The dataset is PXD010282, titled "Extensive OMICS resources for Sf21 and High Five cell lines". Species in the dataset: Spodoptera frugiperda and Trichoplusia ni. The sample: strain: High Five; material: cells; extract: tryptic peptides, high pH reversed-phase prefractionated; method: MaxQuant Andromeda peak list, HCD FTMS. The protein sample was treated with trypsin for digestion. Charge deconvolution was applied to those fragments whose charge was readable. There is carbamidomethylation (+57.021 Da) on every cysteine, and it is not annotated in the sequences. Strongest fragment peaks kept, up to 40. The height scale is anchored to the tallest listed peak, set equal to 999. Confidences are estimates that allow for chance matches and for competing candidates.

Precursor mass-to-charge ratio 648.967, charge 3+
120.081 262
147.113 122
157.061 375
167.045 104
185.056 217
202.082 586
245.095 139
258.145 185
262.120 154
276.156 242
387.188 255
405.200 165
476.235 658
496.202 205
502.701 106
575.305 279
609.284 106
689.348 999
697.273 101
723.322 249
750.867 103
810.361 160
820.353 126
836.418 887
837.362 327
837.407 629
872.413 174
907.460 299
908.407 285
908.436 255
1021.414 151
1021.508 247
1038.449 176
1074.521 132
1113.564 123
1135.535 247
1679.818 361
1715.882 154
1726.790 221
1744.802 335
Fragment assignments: {"y(1) +K": 147.113, "y(2) +E": 276.156, "y(3) +E": 405.200, "y(4) +A": 476.235, "y(5) +V": 575.305, "y(6) +N": 689.348, "y(7) +F": 836.418, "y(8) +A": 907.460, "y(9) +N": 1021.508, "y(10) +N": 1135.535, "y(15)(2+)": 872.413, "b(2) +SN": 202.082, "b(6)": 697.273, "b(7) +L": 810.361, "b(9) +NN": 1038.449, "y(2)-18": 258.145, "y(3)-18": 387.188, "y(15)-64": 1679.818, "y(15)-17": 1726.790, "b(2)-17": 185.056, "b(9)-17": 1021.414, "int(PM(ox))": 245.095, "int(FN)": 262.120, "int(NPM(ox)H)": 496.202, "int(PM(ox)HNL)": 609.284, "int(PM(ox)HNLN)": 723.322, "imm F": 120.081}
Matches:
1. SNPM(ox)HNLNNAFNVAEEK 99%
Formula: C81H125N25O29S
Monoisotopic mass: 1943.8796 Da
Intensity explained: 72%
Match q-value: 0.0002
Neutral mass: 1943.879 Da